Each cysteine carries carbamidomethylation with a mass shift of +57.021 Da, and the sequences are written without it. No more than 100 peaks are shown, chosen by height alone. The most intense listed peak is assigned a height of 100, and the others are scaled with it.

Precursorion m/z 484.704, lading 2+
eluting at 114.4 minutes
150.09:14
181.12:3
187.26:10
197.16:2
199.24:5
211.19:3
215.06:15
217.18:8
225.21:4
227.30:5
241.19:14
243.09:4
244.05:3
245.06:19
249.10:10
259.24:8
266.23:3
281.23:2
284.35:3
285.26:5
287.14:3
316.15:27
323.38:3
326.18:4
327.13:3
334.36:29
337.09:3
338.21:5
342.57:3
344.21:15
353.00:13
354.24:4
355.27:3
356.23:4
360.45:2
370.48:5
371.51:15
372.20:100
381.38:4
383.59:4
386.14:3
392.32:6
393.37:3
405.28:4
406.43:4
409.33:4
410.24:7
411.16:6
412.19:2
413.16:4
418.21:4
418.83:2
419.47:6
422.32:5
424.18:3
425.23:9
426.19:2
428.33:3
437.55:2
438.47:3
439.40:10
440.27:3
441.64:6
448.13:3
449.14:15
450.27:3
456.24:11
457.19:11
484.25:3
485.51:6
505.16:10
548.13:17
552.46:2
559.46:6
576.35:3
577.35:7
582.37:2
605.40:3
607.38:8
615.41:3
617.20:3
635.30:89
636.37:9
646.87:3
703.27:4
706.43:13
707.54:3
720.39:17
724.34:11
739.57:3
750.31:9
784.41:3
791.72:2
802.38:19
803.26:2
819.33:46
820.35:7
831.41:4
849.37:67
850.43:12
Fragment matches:
- 635.30: b5
- 849.37: b7
- 316.15: y3-H2O
- 245.06: b2
- 449.14: b4
- 850.43: b7 iso1
- 724.34: y6
- 750.31: b6
- 636.37: b5 iso1
- 217.18: a2
- 577.35: y5
- 831.41: b7-H2O
- 617.20: b5-H2O
- 450.27: b4 iso1
Putative IDs:
* DEFGWDVT | 0.99
Chemical formula: C44H57N9O16
Share of listed intensity explained: 30%
Bonds covered: 6 of 7
Source protein: Elongation factor 2 (eft201, O14460)
Protein positions: 621-628
Taxon: Schizosaccharomyces pombe
Neutral mass: 967.393 Da
Order not fixed by the main ion series: D1-E2

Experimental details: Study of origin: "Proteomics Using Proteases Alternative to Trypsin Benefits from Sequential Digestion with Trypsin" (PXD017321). Sample source (organism): Schizosaccharomyces pombe OY26. Conditions of this sample: strain: oy26; material: whole cell lysate; extract: in-gel digest with AspN. Cleaved with Asp-N. The spectra come from LTQ Orbitrap Elite, and fragmentation was by CID. Fragment masses are of low resolution, good to about 0.5 m/z.